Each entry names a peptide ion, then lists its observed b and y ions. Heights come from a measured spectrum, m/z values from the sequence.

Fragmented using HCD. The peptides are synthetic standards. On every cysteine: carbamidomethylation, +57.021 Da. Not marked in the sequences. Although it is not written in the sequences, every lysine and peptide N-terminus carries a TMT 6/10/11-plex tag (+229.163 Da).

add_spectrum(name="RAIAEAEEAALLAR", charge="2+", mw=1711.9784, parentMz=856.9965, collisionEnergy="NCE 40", peak_mz=np.array([175.12, 246.16, 359.24, 386.27, 457.31, 472.32, 485.78, 543.36, 550.30, 570.39, 585.82, 614.40, 621.34, 677.88, 743.44, 770.47, 943.52, 970.55, 1072.56, 1099.59, 1143.60, 1170.63, 1241.67, 1256.68, 1327.72, 1354.75]), height=np.array([0.96, 0.13, 0.10, 0.26, 0.06, 0.06, 0.14, 0.04, 0.65, 0.04, 1.00, 0.32, 0.67, 0.15, 0.19, 0.14, 0.18, 0.08, 0.09, 0.12, 0.11, 0.07, 0.10, 0.07, 0.21, 0.04]), annotation=["y1", "y2", "y3", "b1", "b2", "y4", "b7²⁺", "y5", "b8²⁺", "b3", "b9²⁺", "y6", "b10²⁺", "b11²⁺", "y7", "b5", "y9", "b7", "y10", "b8", "y11", "b9", "b10", "y12", "y13", "b11"])

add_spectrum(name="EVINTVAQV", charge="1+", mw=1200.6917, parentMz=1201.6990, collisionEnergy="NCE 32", peak_mz=np.array([246.14, 317.18, 359.21, 458.28, 571.37, 685.41, 786.46, 885.52, 956.56, 1084.62]), height=np.array([0.03, 0.03, 0.56, 0.95, 0.70, 0.74, 1.00, 0.72, 0.61, 0.45]), annotation=["y2", "y3", "b1", "b2", "b3", "b4", "b5", "b6", "b7", "b8"])

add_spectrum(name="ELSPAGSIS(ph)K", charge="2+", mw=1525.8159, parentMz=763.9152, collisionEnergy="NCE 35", peak_mz=np.array([359.21, 376.28, 472.30, 559.33, 656.38, 727.42, 784.44, 984.56]), height=np.array([0.95, 0.78, 0.71, 1.00, 0.03, 0.15, 0.10, 0.06]), annotation=["b1", "y1", "b2", "b3", "b4", "b5", "b6", "b8"])

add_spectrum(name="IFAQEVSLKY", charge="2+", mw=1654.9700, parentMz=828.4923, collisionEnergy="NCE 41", peak_mz=np.array([343.25, 490.32, 539.34, 561.36, 652.42, 689.42, 737.96, 739.46, 818.46, 838.52, 917.53, 967.57, 1004.56, 1095.62, 1117.65, 1166.66, 1313.73]), height=np.array([1.00, 0.74, 0.50, 0.46, 0.22, 0.44, 0.05, 0.43, 0.76, 0.23, 0.30, 0.13, 0.24, 0.06, 0.05, 0.08, 0.10]), annotation=["b1", "b2", "y2", "b3", "y3", "b4", "b9²⁺", "y4", "b5", "y5", "b6", "y6", "b7", "y7", "b8", "y8", "y9"])

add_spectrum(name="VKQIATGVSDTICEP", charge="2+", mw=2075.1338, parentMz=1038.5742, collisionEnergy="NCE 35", peak_mz=np.array([329.24, 405.14, 578.88, 628.41, 671.93, 686.50, 729.44, 779.96, 814.56, 836.51, 927.64, 998.68, 1099.72, 1156.75, 1255.81, 1342.85, 1457.87, 1558.92, 1672.00]), height=np.array([0.08, 0.03, 0.46, 0.44, 0.17, 0.15, 1.00, 0.55, 0.22, 0.11, 0.22, 0.20, 0.12, 0.11, 0.10, 0.03, 0.13, 0.06, 0.03]), annotation=["b1", "y3", "b7²⁺", "b8²⁺", "b9²⁺", "b2", "b10²⁺", "b11²⁺", "b3", "b12²⁺", "b4", "b5", "b6", "b7", "b8", "b9", "b10", "b11", "b12"])

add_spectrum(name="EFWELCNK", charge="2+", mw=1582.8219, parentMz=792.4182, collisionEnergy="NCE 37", peak_mz=np.array([359.21, 376.28, 490.32, 506.28, 650.35, 692.36, 763.43, 821.40, 892.48, 934.49, 1078.56, 1094.52, 1208.56, 1225.62]), height=np.array([1.00, 0.32, 0.31, 0.71, 0.55, 0.39, 0.46, 0.88, 0.33, 0.31, 0.23, 0.12, 0.09, 0.21]), annotation=["b1", "y1", "y2", "b2", "y3", "b3", "y4", "b4", "y5", "b5", "y6", "b6", "b7", "y7"])

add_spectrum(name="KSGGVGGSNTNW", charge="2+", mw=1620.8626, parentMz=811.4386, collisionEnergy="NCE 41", peak_mz=np.array([205.10, 319.14, 472.80, 501.31, 544.83, 587.43, 601.85, 652.37, 674.46, 709.39, 731.48, 788.50, 887.57, 944.59, 1001.61, 1088.65, 1202.69]), height=np.array([0.20, 0.07, 0.37, 0.72, 0.62, 0.64, 1.00, 0.13, 0.19, 0.16, 0.31, 0.74, 0.32, 0.26, 0.36, 0.15, 0.27]), annotation=["y1", "y2", "b6²⁺", "b7²⁺", "b8²⁺", "b1", "b9²⁺", "b10²⁺", "b2", "b11²⁺", "b3", "b4", "b5", "b6", "b7", "b8", "b9"])

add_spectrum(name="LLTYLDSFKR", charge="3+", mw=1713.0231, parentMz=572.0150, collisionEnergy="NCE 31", peak_mz=np.array([175.12, 340.23, 343.25, 383.74, 441.26, 456.34, 557.39, 579.33, 629.85, 686.40, 720.45, 766.48, 770.46, 833.53, 881.50, 948.56]), height=np.array([0.08, 0.01, 0.06, 1.00, 0.02, 0.04, 0.05, 0.01, 0.04, 0.10, 0.08, 0.01, 0.10, 0.03, 0.01, 0.38]), annotation=["y1", "y3²⁺", "b1", "y4²⁺", "y5²⁺", "b2", "b3", "y7²⁺", "y8²⁺", "y9²⁺", "b4", "y4", "b9²⁺", "b5", "y5", "b6"])